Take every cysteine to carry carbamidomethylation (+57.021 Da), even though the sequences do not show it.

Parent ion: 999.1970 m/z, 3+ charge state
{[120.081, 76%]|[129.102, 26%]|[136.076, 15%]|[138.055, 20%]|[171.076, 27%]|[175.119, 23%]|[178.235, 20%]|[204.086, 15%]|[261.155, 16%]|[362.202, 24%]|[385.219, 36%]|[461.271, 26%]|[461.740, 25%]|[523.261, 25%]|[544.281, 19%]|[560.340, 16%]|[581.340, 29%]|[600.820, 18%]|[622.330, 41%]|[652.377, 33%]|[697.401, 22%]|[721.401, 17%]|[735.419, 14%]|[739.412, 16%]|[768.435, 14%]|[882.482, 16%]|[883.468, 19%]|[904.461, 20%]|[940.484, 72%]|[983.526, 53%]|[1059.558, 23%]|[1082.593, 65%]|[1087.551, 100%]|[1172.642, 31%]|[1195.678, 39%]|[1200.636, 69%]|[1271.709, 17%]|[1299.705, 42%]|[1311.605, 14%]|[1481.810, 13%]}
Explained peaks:
1087.551: b11
120.081: Imm-F
940.484: b10
1200.636: b12
1082.593: y10
983.526: y9
1299.705: b13
1195.678: y11
385.219: b3
652.377: b6
1172.642: a12
581.340: b5
129.102: y1-H2O
461.271: y4
461.740: b10-H2O^2
362.202: y3
1059.558: a11
697.401: y6
544.281: b11^2
883.468: b9
600.820: b12^2
1271.709: a13
721.401: b7-H2O
882.482: y8
261.155: y2
560.340: y5
739.412: b7
768.435: y7
Best candidate: REVPVASGSGFIVSEDGLIVTNAHVVTNK (confidence 0.99)
Mods: none
Theoretical neutral mass: 2994.5774 Da
Error: -2.8 ppm
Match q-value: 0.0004
From protein: Serine protease HTRA1 (HTRA1, Q92743)
Protein positions: 197-225
Species: Homo sapiens

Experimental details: Material from Homo sapiens was analysed. The enzyme used for digestion was trypsin. Fragmentation: HCD; instrument: Orbitrap Fusion Lumos.